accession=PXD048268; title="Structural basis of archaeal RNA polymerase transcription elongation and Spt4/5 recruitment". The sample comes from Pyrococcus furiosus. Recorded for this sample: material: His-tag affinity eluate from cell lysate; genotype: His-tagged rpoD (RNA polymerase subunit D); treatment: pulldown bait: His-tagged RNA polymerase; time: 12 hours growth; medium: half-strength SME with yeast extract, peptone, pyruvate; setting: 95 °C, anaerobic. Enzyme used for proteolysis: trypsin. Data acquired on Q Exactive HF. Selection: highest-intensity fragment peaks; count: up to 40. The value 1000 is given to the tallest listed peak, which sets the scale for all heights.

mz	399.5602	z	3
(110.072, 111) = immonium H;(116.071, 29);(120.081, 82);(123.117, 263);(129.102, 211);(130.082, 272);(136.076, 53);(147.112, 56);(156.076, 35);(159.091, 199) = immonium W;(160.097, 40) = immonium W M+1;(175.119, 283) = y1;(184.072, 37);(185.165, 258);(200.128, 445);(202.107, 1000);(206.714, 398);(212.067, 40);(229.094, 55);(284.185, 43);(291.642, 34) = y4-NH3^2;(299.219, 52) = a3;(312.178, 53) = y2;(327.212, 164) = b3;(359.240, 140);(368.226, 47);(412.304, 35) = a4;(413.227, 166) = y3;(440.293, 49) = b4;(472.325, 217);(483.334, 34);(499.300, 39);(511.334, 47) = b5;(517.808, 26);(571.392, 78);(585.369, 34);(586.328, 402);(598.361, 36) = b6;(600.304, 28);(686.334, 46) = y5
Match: RAVIASWTHR (confidence 99%)
Formula: C53H85N19O13; Error: +1.1 ppm; Bonds covered: 7 of 9; From protein: Large ribosomal subunit protein uL4 (rpl4, Q8TZZ9); Protein positions: 33-42; Protein's organism: Pyrococcus furiosus; Neutral mass: 1195.659 Da; Residues the ladder does not order: R1-V3